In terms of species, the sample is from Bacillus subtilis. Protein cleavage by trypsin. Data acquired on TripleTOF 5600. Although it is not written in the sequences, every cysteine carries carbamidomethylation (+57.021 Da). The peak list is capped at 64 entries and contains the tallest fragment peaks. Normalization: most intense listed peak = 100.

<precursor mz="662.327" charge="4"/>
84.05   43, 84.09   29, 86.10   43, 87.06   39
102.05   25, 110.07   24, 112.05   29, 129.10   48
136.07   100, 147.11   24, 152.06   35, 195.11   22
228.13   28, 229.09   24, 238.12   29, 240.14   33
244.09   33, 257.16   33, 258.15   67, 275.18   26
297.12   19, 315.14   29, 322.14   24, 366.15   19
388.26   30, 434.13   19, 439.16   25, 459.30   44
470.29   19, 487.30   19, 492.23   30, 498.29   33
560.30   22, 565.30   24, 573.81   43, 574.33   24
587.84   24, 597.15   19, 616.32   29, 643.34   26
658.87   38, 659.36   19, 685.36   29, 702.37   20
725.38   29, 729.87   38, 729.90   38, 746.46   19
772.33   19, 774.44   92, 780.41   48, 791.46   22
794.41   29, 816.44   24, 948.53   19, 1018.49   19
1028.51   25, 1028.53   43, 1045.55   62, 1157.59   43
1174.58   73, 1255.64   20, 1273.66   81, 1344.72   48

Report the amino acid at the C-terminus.
It is lysine (K).

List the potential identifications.
* RQAAAYIR[Deamidated]NEVANEENNQDALQK, 85%
* RQAAAYIRN[Deamidated]EVANEENNQDALQK, 10%

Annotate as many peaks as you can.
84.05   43 unassigned, 84.09   29 unassigned, 86.10   43 unassigned, 87.06   39 unassigned
102.05   25 E immonium, 110.07   24 unassigned, 112.05   29 unassigned, 129.10   48 y1-H2O
136.07   100 unassigned, 147.11   24 y1, 152.06   35 unassigned, 195.11   22 unassigned
228.13   28 unassigned, 229.09   24 unassigned, 238.12   29 unassigned, 240.14   33 unassigned
244.09   33 unassigned, 257.16   33 unassigned, 258.15   67 y2-NH3, 275.18   26 unassigned
297.12   19 unassigned, 315.14   29 unassigned, 322.14   24 unassigned, 366.15   19 unassigned
388.26   30 y3, 434.13   19 unassigned, 439.16   25 unassigned, 459.30   44 y4
470.29   19 unassigned, 487.30   19 unassigned, 492.23   30 unassigned, 498.29   33 b5
560.30   22 unassigned, 565.30   24 unassigned, 573.81   43 unassigned, 574.33   24 y5
587.84   24 unassigned, 597.15   19 unassigned, 616.32   29 unassigned, 643.34   26 b6-H2O
658.87   38 unassigned, 659.36   19 unassigned, 685.36   29 y6-NH3, 702.37   20 y6
725.38   29 unassigned, 729.87   38 b13++, 729.90   38 unassigned, 746.46   19 unassigned
772.33   19 unassigned, 774.44   92 b7, 780.41   48 unassigned, 791.46   22 unassigned
794.41   29 unassigned, 816.44   24 unassigned, 948.53   19 unassigned, 1018.49   19 unassigned
1028.51   25 unassigned, 1028.53   43 b9-NH3, 1045.55   62 b9, 1157.59   43 unassigned
1174.58   73 b10, 1255.64   20 b11-H2O, 1273.66   81 b11, 1344.72   48 b12

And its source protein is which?
Large ribosomal subunit protein bL17 (rplQ, P20277), residues 60 to 82.

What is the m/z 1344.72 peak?
That peak, m/z 1344.72, is b12: the first 12 residues (RQAAAYIRNEVA), charge 1+.

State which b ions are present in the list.
b5, b7, b9, b10, b11, b12 and b13.

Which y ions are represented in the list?
y1, y3, y4, y5 and y6.